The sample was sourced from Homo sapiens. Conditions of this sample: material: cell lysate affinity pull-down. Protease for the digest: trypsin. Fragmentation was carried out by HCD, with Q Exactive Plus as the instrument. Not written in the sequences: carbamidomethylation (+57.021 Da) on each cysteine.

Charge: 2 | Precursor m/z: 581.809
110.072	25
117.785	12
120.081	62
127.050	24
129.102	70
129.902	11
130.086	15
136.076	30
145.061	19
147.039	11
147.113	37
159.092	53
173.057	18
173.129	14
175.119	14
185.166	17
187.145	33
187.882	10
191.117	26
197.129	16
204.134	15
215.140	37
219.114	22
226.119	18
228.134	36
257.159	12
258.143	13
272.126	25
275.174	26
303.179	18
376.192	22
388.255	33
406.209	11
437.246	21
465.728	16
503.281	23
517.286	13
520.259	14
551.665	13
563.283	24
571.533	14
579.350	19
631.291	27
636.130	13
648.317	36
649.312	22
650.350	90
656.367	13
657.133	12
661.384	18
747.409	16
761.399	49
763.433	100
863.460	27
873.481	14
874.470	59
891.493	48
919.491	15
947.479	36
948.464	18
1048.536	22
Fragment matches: 120.08 F immonium; 129.10 y1-18; 130.09 y1-17; 145.06 a2; 147.11 y1; 173.06 b2; 257.16 y2-18; 258.14 y2-17; 272.13 b3; 275.17 y2; 388.26 y3; 437.25 y7-18^2+; 503.28 y4; 650.35 y5; 763.43 y6; 873.48 y7-18; 874.47 y7-17; 891.49 y7
Top candidate: GDVQLFDLQK, confident
Modifications: none | Theoretical neutral mass: 1161.6030 Da | Intensity explained: 43% | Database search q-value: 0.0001 | From protein: Cytoplasmic dynein 2 intermediate chain 2 (DYNC2I2, Q96EX3) | Position in protein: 458-467